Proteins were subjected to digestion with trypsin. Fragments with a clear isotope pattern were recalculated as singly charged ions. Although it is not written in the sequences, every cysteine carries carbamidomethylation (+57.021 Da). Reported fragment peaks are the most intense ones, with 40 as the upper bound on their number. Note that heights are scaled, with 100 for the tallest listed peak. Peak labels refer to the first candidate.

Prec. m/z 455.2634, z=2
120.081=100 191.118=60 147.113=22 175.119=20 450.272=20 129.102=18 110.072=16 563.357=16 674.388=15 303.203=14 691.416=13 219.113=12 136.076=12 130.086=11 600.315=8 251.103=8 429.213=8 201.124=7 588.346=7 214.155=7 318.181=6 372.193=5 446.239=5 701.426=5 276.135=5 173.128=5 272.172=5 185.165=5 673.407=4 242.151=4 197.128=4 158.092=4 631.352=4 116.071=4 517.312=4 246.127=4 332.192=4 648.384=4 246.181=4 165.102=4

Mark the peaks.
y1 +K (147.113), y2 +V (246.181), y3 +G (303.203), y4 +F (450.272), y5 +I (563.357), y6 +Q (691.416), b2 +AF (219.113), y1-H2O (129.102), y1-NH3 (130.086), y6-NH3 (674.388), a2 (191.118), QI-CO internal (214.155), QI internal (242.151), FQ internal (276.135), IFG internal (318.181), QIFG internal (446.239), imm. F (120.081)

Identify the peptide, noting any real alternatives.
AFQIFGVK, probability 99%

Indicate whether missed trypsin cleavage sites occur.
No missed cleavages.

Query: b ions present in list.
b2.